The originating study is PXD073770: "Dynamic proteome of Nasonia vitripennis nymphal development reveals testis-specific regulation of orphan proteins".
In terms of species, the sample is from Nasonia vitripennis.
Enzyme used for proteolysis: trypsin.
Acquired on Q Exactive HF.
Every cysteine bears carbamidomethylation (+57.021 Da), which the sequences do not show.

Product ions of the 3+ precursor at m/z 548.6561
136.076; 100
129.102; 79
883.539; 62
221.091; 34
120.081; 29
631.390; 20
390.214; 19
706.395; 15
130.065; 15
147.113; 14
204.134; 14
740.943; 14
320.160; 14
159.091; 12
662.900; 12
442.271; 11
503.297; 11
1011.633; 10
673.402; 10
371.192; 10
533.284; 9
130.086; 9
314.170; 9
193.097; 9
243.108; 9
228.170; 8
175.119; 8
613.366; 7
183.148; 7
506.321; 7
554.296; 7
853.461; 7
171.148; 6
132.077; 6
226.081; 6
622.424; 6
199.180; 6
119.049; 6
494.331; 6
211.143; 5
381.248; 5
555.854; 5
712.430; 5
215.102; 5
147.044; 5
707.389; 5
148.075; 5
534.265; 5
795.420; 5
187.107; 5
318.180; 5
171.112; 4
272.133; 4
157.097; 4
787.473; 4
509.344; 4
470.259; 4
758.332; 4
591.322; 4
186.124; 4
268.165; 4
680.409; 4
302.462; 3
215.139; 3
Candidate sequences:
- YGVVDVKPLGIIWGK (firm)
Precursor error: +1.1 ppm; Matched intensity: 72%; Species: Nasonia vitripennis; Neutral mass: 1642.946 Da; Order taken from the database: P8-L9, G10-I11
Annotated peaks:
136.076; 100 "imm. Y"
129.102; 79 "y1-H2O"
883.539; 62 "y8"
221.091; 34 "b2"
120.081; 29 "?"
631.390; 20 "?"
390.214; 19 "y3"
706.395; 15 "?"
130.065; 15 "?"
147.113; 14 "y1"
204.134; 14 "y2"
740.943; 14 "y14 2+"
320.160; 14 "b3"
159.091; 12 "imm. W"
662.900; 12 "y12 2+"
442.271; 11 "y8 2+"
503.297; 11 "y4"
1011.633; 10 "y9"
673.402; 10 "y6"
371.192; 10 "int(GVVD)"
533.284; 9 "?"
130.086; 9 "y1-NH3"
314.170; 9 "int(VVD)"
193.097; 9 "a2"
243.108; 9 "?"
228.170; 8 "int(VK)"
175.119; 8 "?"
613.366; 7 "y11 2+"
183.148; 7 "int(PL-CO)"
506.321; 7 "y9 2+"
554.296; 7 "?"
853.461; 7 "?"
171.148; 6 "?"
132.077; 6 "?"
226.081; 6 "?"
622.424; 6 "?"
199.180; 6 "?"
119.049; 6 "?"
494.331; 6 "int(PLGII)"
211.143; 5 "int(PL)"
381.248; 5 "int(PLGI)"
555.854; 5 "y10 2+"
712.430; 5 "y13 2+"
215.102; 5 "int(VD)"
147.044; 5 "?"
707.389; 5 "?"
148.075; 5 "?"
534.265; 5 "?"
795.420; 5 "?"
187.107; 5 "y2-NH3"
318.180; 5 "?"
171.112; 4 "int(LG)"
272.133; 4 "?"
157.097; 4 "int(GV)"
787.473; 4 "?"
509.344; 4 "?"
470.259; 4 "?"
758.332; 4 "?"
591.322; 4 "?"
186.124; 4 "y2-H2O"
268.165; 4 "int(PLG)"
680.409; 4 "int(PLGIIW)"
302.462; 3 "?"
215.139; 3 "?"